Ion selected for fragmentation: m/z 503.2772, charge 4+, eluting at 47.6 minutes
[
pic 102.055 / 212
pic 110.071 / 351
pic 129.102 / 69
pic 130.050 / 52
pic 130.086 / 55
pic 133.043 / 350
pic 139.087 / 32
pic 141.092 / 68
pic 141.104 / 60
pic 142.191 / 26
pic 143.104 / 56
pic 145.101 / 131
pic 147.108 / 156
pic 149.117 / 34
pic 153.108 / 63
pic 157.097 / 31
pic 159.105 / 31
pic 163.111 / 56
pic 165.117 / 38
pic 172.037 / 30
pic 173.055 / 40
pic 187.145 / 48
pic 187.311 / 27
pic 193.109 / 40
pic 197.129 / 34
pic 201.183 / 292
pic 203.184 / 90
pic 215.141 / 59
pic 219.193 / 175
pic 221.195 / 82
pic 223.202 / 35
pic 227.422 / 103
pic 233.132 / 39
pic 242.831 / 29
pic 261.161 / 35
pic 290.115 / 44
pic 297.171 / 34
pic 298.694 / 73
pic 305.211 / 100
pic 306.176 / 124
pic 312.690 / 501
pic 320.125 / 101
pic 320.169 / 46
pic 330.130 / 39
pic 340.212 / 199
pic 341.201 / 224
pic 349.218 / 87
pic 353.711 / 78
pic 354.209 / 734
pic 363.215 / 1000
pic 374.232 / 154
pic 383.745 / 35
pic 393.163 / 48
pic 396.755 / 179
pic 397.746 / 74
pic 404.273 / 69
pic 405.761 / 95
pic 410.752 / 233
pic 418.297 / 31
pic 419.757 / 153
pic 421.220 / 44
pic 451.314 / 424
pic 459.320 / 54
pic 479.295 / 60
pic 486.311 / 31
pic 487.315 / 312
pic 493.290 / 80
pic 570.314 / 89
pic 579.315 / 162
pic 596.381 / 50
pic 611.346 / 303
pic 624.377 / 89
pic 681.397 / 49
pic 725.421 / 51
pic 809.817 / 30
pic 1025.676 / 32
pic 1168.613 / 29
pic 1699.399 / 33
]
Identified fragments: [(451.314, "y1"), (611.346, "y2"), (306.176, "y2(2+)"), (374.232, "b1"), (487.315, "b2"), (624.377, "b3"), (312.690, "b3(2+)"), (725.421, "b4"), (363.215, "b4(2+)"), (419.757, "b5(2+)"), (493.290, "b6(2+)"), (579.315, "b8(2+)"), (354.209, "b4-H2O(2+)"), (410.752, "b5-H2O(2+)"), (570.314, "b8-H2O(2+)"), (459.320, "a2"), (596.381, "a3"), (173.055, "internal GD"), (320.125, "internal FGD"), (102.055, "E immonium"), (110.071, "H immonium"), (133.043, "C(cam) immonium"), (305.211, "whole tag")]
Putative IDs:
1. [iTRAQ8plex]-S[Dehydrated]LHTLFGDELC[Carbamidomethyl]K[iTRAQ8plex] | 90%
Modifications: an iTRAQ 8-plex tag on the N-terminus, dehydration on S1, carbamidomethylation on C11 and an iTRAQ 8-plex tag on K12
Elemental formula: C76[13C]14H144N22[15N]2O25S
Theoretical neutral mass: 2009.0866 Da
Bonds covered: 9 of 11
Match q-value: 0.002
Precursor neutral mass: 2009.080 Da
Stretches of unproven order: G7-D8, E9-L10

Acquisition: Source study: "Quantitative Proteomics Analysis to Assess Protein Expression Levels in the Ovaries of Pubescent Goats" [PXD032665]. Biological source: Capra hircus. Conditions of this sample: strain: Anhui white goat; material: ovary; itraq mix: prepubertal and pubertal ovaries. Protein digestion was performed with trypsin. MS instrument: Q Exactive HF.